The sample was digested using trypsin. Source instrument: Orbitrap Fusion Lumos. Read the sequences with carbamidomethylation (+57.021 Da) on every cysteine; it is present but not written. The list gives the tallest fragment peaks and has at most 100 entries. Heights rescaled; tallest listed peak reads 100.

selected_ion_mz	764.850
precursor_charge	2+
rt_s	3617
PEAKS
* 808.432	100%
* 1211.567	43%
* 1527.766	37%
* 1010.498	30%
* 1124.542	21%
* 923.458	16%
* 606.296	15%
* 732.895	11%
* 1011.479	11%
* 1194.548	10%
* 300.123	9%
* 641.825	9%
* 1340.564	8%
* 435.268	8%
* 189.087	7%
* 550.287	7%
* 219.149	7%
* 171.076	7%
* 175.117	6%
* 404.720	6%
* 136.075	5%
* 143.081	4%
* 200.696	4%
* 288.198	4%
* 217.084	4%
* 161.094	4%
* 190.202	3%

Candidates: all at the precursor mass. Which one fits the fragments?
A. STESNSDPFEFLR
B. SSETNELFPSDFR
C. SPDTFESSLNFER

The peptide is STESNSDPFEFLR (A).

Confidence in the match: 0.99
Annotation:
a(2)	161.094
b(2)-H2O	171.076
y(1)	175.117
b(2)	189.087
y(2)	288.198
b(3)-H2O	300.123
y(6)^2+	404.720
y(3)	435.268
y(10)^2+	606.296
y(6)	808.432
y(7)	923.458
y(8)	1010.498
y(9)	1124.542
y(10)-NH3	1194.548
y(10)	1211.567